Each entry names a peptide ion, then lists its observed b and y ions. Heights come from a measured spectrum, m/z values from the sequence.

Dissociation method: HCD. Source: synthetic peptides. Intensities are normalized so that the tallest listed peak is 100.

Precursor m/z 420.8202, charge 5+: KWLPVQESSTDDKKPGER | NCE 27
175.119, 33 (y1); 229.622, 19 (y4^2); 263.163, 2 (b4^2)
277.156, 10 (y7^3); 293.669, 7 (y5^2); 315.182, 4 (b2)
349.181, 4 (y9^3); 357.716, 34 (y6^2); 361.183, 13 (y3)
378.191, 10 (y10^3); 407.202, 26 (y11^3); 415.230, 18 (y7^2)
428.266, 100 (b3); 458.236, 97 (y4); 472.743, 24 (y8^2)
492.902, 4 (y13^3); 523.267, 29 (y9^2); 525.318, 73 (b4)
558.276, 4 (y15^3); 566.783, 34 (y10^2); 586.331, 11 (y5)
610.299, 44 (y11^2); 624.387, 25 (b5); 674.821, 8 (y12^2)
714.426, 4 (y6)

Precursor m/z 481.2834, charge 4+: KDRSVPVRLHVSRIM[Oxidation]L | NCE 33
132.102, 21 (y1); 200.619, 1 (b3^2); 244.135, 9 (b4^2)
279.137, 4 (y2); 293.669, 19 (b5^2); 342.195, 1 (b6^2)
367.715, 7 (y6^2); 396.904, 7 (b10^3); 400.230, 3 (b3)
429.926, 1 (b11^3); 436.245, 1 (y7^2); 446.268, 35 (y11^3)
469.780, 7 (b8^2); 487.262, 3 (b4); 492.787, 1 (y8^2)
510.971, 7 (b13^3); 526.322, 3 (b9^2); 548.323, 6 (y4)
548.665, 3 (b14^3); 560.335, 9 (y14^3); 570.837, 4 (y9^2)
586.331, 76 (b5); 594.852, 54 (b10^2); 597.677, 9 (b15^3)
598.677, 53 (y15^3); 620.371, 9 (y10^2); 635.354, 47 (y5)
668.898, 100 (y11^2); 718.432, 3 (y12^2); 734.423, 10 (y6)
761.948, 3 (y13^2)

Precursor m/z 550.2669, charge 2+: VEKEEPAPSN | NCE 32
133.061, 25 (y1); 220.093, 18 (y2); 229.118, 16 (b2)
317.146, 100 (y3); 485.235, 14 (y5); 615.298, 24 (b5)
783.388, 56 (b7); 871.416, 17 (y8); 967.473, 10 (b9)
1000.458, 10 (y9)

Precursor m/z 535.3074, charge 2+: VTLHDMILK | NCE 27
147.113, 38 (y1); 201.123, 33 (b2); 260.197, 22 (y2)
373.281, 3 (y3); 378.707, 41 (y6^2); 435.249, 95 (y7^2)
451.266, 10 (b4); 485.773, 100 (y8^2); 504.321, 12 (y4)
566.293, 11 (b5); 619.348, 31 (y5); 697.334, 18 (b6)
756.407, 70 (y6); 810.418, 40 (b7); 869.491, 64 (y7)
923.502, 23 (b8); 970.539, 20 (y8)

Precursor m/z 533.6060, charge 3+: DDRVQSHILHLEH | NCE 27
156.077, 100 (y1); 285.119, 9 (y2); 324.677, 3 (y5^2)
381.219, 9 (y6^2); 398.203, 9 (y3); 419.694, 57 (b7^2)
449.748, 6 (y7^2); 476.236, 34 (b8^2); 532.778, 17 (b9^2)
535.262, 23 (y4); 557.294, 3 (y9^2); 601.307, 29 (b10^2)
614.289, 6 (b5); 648.346, 34 (y5); 657.849, 23 (b11^2)
701.321, 9 (b6); 722.371, 80 (b12^2); 761.430, 11 (y6)
838.380, 17 (b7); 951.464, 3 (b8); 1064.548, 6 (b9)

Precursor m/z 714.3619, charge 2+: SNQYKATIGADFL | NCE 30
132.102, 12 (y1); 202.082, 25 (b2); 279.170, 77 (y2)
330.141, 36 (b3); 394.197, 7 (y3); 397.196, 2 (b7^2)
482.248, 5 (b9^2); 493.204, 22 (b4); 517.767, 5 (b10^2)
522.256, 9 (y5); 575.280, 20 (b11^2); 621.299, 5 (b5)
635.340, 11 (y6); 692.336, 19 (b6); 736.388, 2 (y7)
793.384, 34 (b7); 906.468, 40 (b8); 935.520, 9 (y9)
963.489, 6 (b9); 1034.526, 10 (b10); 1098.583, 12 (y10)
1149.553, 100 (b11); 1226.642, 4 (y11); 1296.622, 3 (b12)

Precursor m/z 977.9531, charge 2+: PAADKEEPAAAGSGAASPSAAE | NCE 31
148.060, 5 (y1); 169.097, 20 (b2); 219.098, 6 (y2)
240.134, 30 (b3); 355.161, 23 (b4); 377.167, 8 (y4)
474.219, 100 (y5); 526.256, 8 (b11^2); 561.251, 20 (y6)
612.299, 7 (b6); 662.312, 9 (b15^2); 741.341, 51 (b7)
838.394, 8 (b8); 975.438, 11 (y12); 980.468, 26 (b10)
1051.505, 27 (b11); 1195.559, 11 (b13); 1323.618, 16 (b15)
1394.655, 11 (b16); 1481.687, 30 (b17)

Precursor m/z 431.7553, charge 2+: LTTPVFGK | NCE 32
147.113, 11 (y1); 204.134, 24 (y2); 215.139, 23 (b2)
274.166, 34 (y5^2); 316.187, 6 (b3); 324.689, 5 (y6^2)
351.203, 92 (y3); 413.239, 2 (b4); 450.271, 20 (y4)
547.324, 100 (y5); 648.372, 57 (y6); 749.419, 27 (y7)

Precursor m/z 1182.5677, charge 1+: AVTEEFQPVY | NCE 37
171.113, 100 (b2); 182.081, 22 (y1); 272.160, 84 (b3)
281.150, 57 (y2); 378.202, 49 (y3); 401.203, 61 (b4)
530.246, 42 (b5); 677.314, 6 (b6)

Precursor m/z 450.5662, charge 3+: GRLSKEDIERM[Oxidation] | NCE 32
166.053, 12 (y1); 214.130, 37 (b2); 271.674, 7 (b5^2)
282.644, 3 (y4^2); 322.154, 24 (y2); 336.195, 80 (b6^2)
340.158, 4 (y5^2); 393.709, 86 (b7^2); 414.246, 100 (b4)
450.251, 11 (b8^2); 451.197, 78 (y3); 468.726, 3 (y7^2)
512.242, 3 (y8^2); 514.772, 8 (b9^2); 542.341, 100 (b5)
564.281, 57 (y4); 568.784, 5 (y9^2); 592.823, 5 (b10^2)
671.383, 17 (b6); 679.308, 66 (y5); 786.410, 29 (b7)
808.351, 21 (y6)

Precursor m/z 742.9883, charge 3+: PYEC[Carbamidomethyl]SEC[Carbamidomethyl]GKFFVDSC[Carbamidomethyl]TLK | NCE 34
147.113, 66 (y1); 260.197, 31 (y2); 261.123, 86 (b2)
361.245, 34 (y3); 362.171, 12 (y6^2); 390.166, 59 (b3)
521.275, 25 (y4); 550.197, 32 (b4); 608.307, 100 (y5)
629.747, 17 (b10^2); 637.229, 9 (b5); 703.281, 12 (b11^2)
723.334, 85 (y6); 731.347, 19 (y12^2); 766.271, 11 (b6)
822.403, 68 (y7); 839.384, 11 (y14^2); 919.400, 40 (y15^2)
926.302, 13 (b7); 969.471, 84 (y8); 983.921, 39 (y16^2)
1065.453, 33 (y17^2); 1111.418, 13 (b9); 1116.539, 92 (y9)
1244.634, 9 (y10); 1301.656, 30 (y11); 1461.687, 19 (y12)

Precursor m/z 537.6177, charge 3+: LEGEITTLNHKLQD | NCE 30
243.134, 40 (b2); 262.103, 11 (y2); 300.155, 11 (b3)
375.187, 3 (y3); 377.696, 1 (y6^2); 429.198, 3 (b4)
434.238, 2 (y7^2); 484.762, 7 (y8^2); 503.282, 8 (y4)
535.285, 23 (y9^2); 591.828, 22 (y10^2); 618.833, 6 (b11^2)
640.341, 9 (y5); 656.349, 6 (y11^2); 684.859, 100 (y12^2)
749.381, 43 (y13^2); 754.384, 14 (y6); 867.468, 7 (y7)
968.516, 10 (y8); 1069.564, 10 (y9); 1182.648, 2 (y10)
1236.658, 1 (b11)

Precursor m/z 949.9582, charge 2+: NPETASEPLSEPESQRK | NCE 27
212.103, 9 (b2); 303.214, 1 (y2); 341.146, 9 (b3)
442.193, 11 (b4); 513.230, 11 (b5); 518.305, 7 (y4)
585.809, 2 (y10^2); 600.262, 6 (b6); 729.305, 22 (b7)
744.400, 41 (y6); 779.889, 14 (y14^2); 844.410, 20 (y15^2)
873.442, 6 (y7); 876.905, 6 (b16^2); 892.937, 32 (y16^2)
939.442, 2 (b9); 960.474, 12 (y8); 1026.474, 2 (b10)
1073.559, 1 (y9); 1155.516, 9 (b11); 1170.611, 100 (y10)
1299.654, 17 (y11); 1381.612, 2 (b13); 1386.686, 26 (y12)
1457.723, 16 (y13); 1558.771, 12 (y14)